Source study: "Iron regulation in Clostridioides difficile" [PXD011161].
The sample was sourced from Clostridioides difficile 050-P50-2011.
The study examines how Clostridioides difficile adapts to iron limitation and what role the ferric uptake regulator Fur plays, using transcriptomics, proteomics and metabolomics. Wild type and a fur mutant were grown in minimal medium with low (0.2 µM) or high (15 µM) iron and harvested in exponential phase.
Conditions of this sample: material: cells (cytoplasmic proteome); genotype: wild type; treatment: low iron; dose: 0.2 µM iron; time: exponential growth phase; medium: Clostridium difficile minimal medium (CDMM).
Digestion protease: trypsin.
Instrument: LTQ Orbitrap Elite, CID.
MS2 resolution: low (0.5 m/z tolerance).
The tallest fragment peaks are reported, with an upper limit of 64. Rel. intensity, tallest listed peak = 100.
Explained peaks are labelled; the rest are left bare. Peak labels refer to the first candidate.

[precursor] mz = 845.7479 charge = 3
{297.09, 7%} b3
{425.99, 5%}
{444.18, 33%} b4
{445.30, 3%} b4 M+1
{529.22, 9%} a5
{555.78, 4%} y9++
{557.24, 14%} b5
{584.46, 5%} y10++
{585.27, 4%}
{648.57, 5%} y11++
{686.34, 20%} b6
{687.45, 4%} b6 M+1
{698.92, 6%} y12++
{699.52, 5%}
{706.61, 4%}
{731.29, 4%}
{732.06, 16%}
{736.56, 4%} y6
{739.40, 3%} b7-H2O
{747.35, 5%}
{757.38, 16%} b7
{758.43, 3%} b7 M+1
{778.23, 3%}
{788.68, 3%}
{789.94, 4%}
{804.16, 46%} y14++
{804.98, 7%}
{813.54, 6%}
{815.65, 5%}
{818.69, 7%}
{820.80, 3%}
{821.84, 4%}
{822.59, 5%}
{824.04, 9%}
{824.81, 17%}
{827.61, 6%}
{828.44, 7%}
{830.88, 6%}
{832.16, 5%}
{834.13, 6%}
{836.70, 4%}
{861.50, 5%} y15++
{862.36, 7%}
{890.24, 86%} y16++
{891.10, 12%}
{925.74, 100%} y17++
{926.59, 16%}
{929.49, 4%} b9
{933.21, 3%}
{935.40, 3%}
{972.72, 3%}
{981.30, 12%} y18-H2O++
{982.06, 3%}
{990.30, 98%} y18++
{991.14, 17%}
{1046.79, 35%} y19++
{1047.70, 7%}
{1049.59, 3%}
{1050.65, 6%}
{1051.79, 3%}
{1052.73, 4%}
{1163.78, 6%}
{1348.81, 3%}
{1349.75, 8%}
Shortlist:
1. [-17.0265]-QGQM[+15.9949]LEAGDPLTQGFINPHDIVR (almost certain)
Mods: cyclisation to pyroglutamate on the N-terminus and oxidation on M4
Elemental formula: C110H171N31O36S
Cleavages seen: 12 of 22
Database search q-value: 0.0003
Protein match: DNA-directed RNA polymerase subunit beta' (rpoC, Q18CF3)
Protein positions: 985-1007
Taxon: Clostridioides difficile
Measured neutral mass: 2534.222 Da
Order not shown by the fragments: Q1-Q3, P10-L11, F15-N17, P18-R23